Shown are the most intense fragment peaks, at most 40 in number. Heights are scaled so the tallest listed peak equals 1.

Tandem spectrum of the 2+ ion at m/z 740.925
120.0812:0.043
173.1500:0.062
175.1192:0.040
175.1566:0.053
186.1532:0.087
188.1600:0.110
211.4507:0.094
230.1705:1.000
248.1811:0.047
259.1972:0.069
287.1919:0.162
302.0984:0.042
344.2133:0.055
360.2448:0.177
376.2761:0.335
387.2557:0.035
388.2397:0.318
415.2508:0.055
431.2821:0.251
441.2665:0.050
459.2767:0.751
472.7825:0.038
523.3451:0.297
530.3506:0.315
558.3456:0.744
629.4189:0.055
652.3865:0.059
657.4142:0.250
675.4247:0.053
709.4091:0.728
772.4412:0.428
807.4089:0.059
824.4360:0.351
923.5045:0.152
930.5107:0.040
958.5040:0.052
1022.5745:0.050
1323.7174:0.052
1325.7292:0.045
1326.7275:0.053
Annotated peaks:
376.28 → y1 +K[TMT6plex]
523.35 → y2 +F
652.39 → y3 +E
709.41 → y4 +G
824.44 → y5 +N[Deamidated]
923.50 → y6 +V
1022.57 → y7 +V
287.19 → b1 +[TMT6plex]-G
388.24 → b2 +T
459.28 → b3 +A
558.35 → b4 +V
657.41 → b5 +V
772.44 → b6 +N[Deamidated]
958.50 → b8 +GE
807.41 → y5-NH3
441.27 → b3-H2O
259.20 → a1
360.24 → a2
431.28 → a3
530.35 → a4
629.42 → a5
930.51 → a8
302.10 → int N[Deamidated]GE
120.08 → immonium F
230.17 → tag ion
Sequence: [TMT6plex]-GTAVVN[Deamidated]GEFK[TMT6plex] 0.99
PTMs: a TMT 6/10/11-plex tag on the N-terminus, deamidation on N6 and a TMT 6/10/11-plex tag on K10 | Monoisotopic mass: 1479.8339 Da | Explained intensity: 89% | Bond coverage: 9 of 9 | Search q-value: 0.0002 | Precursor neutral mass: 1479.835 Da | Residues the ladder does not order: none

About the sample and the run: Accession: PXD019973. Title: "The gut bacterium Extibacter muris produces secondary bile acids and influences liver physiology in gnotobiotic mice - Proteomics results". Source organism: Mus musculus. Conditions of this sample: material: liver. Proteins were cut into peptides with trypsin. Data were collected on Q Exactive HF.